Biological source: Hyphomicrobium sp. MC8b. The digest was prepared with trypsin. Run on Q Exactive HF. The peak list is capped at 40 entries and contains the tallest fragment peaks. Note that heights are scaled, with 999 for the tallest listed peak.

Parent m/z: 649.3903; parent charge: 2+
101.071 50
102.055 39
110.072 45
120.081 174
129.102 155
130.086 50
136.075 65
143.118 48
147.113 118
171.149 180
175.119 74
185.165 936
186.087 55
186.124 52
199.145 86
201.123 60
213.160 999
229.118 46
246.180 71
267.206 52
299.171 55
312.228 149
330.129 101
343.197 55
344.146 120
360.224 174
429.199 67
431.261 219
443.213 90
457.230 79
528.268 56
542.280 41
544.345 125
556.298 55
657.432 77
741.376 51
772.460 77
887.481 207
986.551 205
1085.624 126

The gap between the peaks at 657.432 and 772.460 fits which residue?
The interval measures 115.028 and matches aspartate (D), residue mass 115.027.

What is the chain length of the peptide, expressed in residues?
It has 12 residues.

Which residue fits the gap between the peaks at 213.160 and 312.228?
Difference 99.068, in line with valine (V) (residue mass 99.068).

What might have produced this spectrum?
VLVVDDILANVK
Confidence: 99%
Alternatives: nothing close

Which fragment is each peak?
ion	m/z
b2	213.160
a2	185.165
y4	431.261
y8	887.481
y9	986.551
internal VV-CO	171.149
y3	360.224
y1-H2O	129.102
b3	312.228
y10	1085.624
y5	544.345
internal DDI	344.146
y1	147.113
internal VDD	330.129
internal VDDI	443.213
internal VV	199.145
internal DDIL	457.230
y6	657.432
y7	772.460
y2	246.180
internal VVDD	429.199
internal DI-CO	201.123
internal AN	186.087
internal LAN	299.171
y3-NH3	343.197
y1-NH3	130.086
internal DI	229.118